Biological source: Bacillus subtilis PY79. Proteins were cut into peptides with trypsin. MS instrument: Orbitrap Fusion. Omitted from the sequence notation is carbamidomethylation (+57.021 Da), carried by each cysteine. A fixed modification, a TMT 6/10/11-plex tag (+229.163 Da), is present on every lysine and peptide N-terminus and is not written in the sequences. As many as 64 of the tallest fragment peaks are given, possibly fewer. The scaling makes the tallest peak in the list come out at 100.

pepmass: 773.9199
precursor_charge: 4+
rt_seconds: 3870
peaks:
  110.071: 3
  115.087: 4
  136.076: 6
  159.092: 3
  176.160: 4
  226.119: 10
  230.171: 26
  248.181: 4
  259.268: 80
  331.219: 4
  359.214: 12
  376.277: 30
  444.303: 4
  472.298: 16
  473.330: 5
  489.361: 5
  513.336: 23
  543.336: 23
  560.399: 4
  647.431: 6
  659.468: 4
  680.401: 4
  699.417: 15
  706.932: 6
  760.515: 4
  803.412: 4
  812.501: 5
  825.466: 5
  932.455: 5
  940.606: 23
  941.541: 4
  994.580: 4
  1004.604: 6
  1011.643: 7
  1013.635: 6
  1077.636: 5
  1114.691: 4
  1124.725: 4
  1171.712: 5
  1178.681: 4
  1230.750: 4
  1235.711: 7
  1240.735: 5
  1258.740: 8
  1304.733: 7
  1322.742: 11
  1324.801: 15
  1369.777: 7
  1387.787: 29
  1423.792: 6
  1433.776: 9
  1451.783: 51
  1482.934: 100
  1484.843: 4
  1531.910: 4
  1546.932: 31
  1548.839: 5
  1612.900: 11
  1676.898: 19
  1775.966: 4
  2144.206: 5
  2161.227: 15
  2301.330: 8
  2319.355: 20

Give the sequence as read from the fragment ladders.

Precursor neutral mass is 3091.650 Da (m/z 773.9199, charge state 4+).

y series from the C-terminal end, starting value H2O + H+ (19.018):
y1 376.277: +357.259 = K(+229.16)
y2 513.336: +137.059 = H
y3 699.417: +186.081 = W
y4 812.501: +113.084 = L/I
y5 941.541: +129.040 = E
Between the last y ion and the whole peptide (MH+): 2151.12 = a gap of unknown composition

b series, N-terminal end first, starting from the mass of a proton (1.007):
b 1077.636: +1076.629 = a gap of unknown composition
b 1178.681: +101.045 = T
b 1235.711: +57.030 = G
b 1322.742: +87.031 = S
b 1451.783: +129.041 = E
b 1548.839: +97.056 = P
b 1676.898: +128.059 = Q
b 1775.966: +99.068 = V

The complement of y 941.541 lies 376.16 from b 1775.966: a gap of unknown composition

These steps get as far as [1076.629]TGSEPQV[376.16]ELWHK, leaving the gaps open. Each L may be isoleucine.

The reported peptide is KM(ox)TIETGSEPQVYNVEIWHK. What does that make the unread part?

1076.629 Da is (tmt)-K(tmt)M(ox)TIE, whose residues add up to 1076.631.
376.16 Da is YNV, whose residues add up to 376.175.
Its calculated mass is 3091.662 Da, and the precursor gives 3091.650.

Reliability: very high
Assignments:
m/z 110.071: Imm-H
m/z 136.076: Imm-Y
m/z 159.092: Imm-W
m/z 230.171: cleaved tag
m/z 376.277: y1
m/z 513.336: y2
m/z 699.417: y3
m/z 812.501: y4
m/z 941.541: y5
m/z 1077.636: b5
m/z 1114.691: b6-64
m/z 1171.712: b7-64
m/z 1178.681: b6
m/z 1235.711: b7
m/z 1258.740: b8-64
m/z 1304.733: b8-18
m/z 1322.742: b8
m/z 1387.787: b9-64
m/z 1423.792: a9
m/z 1433.776: b9-18
m/z 1451.783: b9
m/z 1484.843: b10-64
m/z 1548.839: b10
m/z 1612.900: b11-64
m/z 1676.898: b11
m/z 1775.966: b12